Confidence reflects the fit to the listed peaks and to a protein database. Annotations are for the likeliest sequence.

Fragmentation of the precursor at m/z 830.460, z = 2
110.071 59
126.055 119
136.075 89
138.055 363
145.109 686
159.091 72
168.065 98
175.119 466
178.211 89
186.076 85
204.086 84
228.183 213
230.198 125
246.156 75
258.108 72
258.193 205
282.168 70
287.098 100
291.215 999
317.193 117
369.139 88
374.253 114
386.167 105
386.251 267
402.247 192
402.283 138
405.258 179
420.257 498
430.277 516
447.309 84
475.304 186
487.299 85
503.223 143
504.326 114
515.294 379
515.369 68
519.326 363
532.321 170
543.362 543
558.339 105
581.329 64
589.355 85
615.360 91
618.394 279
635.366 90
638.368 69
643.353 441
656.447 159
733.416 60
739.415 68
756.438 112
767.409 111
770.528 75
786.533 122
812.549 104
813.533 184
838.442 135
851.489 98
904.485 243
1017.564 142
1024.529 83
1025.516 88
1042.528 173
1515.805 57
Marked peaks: 291.215 y1; 420.257 y2; 519.326 y3; 618.394 y4; 733.416 y5; 904.485 y7; 1017.564 y8; 258.193 b1; 386.251 b2; 515.294 b3; 643.353 b4; 756.438 b5; 1042.528 b8; 402.247 y2-H2O; 739.415 b5-NH3; 230.198 a1; 487.299 a3; 615.360 a4; 258.108 internal-QE; 287.098 internal-GND; 386.167 internal-QEQ; 145.109 cleaved tag
Top candidate: [+144.1021]-LQEQLGNDVVEK[+144.1021], probability 0.99
PTMs: an iTRAQ 4-plex tag on the N-terminus and an iTRAQ 4-plex tag on K12
Theoretical neutral mass: 1658.9083 Da
Share of listed intensity explained: 49%
Protein match: Phosphomannomutase 2 (Pmm2, Q9Z2M7)
Location: 48-59
Precursor neutral mass: 1658.905 Da
Residues whose order the peaks leave open: G6-N7

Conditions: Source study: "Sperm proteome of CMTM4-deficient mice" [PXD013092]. The sample was taken from Mus musculus. Sample conditions: material: sperm; itraq mix: Cmtm4 knockout and wild type. Enzyme: trypsin. What were the spectra measured on? Q Exactive.